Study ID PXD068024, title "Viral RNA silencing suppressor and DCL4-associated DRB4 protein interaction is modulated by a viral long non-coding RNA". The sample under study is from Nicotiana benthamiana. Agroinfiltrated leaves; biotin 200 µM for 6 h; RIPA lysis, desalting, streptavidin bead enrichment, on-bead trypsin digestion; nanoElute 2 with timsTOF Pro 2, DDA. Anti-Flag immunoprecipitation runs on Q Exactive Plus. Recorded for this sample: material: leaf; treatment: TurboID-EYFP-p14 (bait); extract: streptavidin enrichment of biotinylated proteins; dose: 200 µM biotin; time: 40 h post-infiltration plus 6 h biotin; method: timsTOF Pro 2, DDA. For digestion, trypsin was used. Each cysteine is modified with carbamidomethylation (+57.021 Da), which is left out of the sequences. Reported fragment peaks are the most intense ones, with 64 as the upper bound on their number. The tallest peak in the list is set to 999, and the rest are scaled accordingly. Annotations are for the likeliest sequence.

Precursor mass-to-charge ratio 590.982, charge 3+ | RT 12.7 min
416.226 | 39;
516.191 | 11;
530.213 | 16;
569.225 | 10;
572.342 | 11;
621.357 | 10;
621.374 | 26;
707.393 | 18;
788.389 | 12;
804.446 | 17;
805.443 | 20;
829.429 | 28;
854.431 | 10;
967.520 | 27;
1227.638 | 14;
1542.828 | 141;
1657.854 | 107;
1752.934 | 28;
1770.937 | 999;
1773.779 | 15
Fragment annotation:
- 416.23: y4
- 707.39: y6 +YK
- 804.45: y7 +P
- 621.37: y11++
- 1542.83: y14 +DGE
- 1657.85: y15 +D
- 829.43: y15++
- 530.21: b5
- 854.43: b8 +VKP
- 967.52: b9 +I
- 1227.64: b11 +PY
Likeliest peptide: IDDGEVKPIPYKPGSR
Probability correct: 0.99
Modifications: none
Chemical formula: C79H127N21O25
Monoisotopic mass: 1769.9312 Da
Intensity explained: 28%
Bond coverage: 8 of 15
Order not shown by the fragments: D3-E5, V6-P8, P13-R16